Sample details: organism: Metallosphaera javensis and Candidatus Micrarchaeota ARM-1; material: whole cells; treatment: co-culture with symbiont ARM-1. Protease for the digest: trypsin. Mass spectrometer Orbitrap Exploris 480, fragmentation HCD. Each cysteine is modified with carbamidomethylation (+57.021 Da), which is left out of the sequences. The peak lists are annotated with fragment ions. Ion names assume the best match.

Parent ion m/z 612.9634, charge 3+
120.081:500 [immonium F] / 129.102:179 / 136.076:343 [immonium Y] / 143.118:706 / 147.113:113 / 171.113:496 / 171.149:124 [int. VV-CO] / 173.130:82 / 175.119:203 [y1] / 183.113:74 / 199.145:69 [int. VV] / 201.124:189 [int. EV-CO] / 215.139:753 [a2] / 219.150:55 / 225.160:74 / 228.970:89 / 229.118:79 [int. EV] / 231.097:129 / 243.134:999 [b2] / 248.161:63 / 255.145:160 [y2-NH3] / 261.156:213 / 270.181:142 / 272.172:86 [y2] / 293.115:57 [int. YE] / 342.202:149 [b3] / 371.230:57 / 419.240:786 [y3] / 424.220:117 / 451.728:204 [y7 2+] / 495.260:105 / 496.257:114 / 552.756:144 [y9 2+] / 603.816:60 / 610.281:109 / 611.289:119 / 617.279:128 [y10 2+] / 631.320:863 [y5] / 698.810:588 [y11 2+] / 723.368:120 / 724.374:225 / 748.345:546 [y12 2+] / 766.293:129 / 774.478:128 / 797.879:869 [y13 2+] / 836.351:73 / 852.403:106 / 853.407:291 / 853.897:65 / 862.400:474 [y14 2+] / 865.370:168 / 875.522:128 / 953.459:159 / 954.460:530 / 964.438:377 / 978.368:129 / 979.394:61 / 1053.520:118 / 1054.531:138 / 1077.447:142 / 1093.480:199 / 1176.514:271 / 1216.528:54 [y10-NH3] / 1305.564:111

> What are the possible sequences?
IEVVYESDRDPDFPR
Probability: 0.99
Other candidates: n/a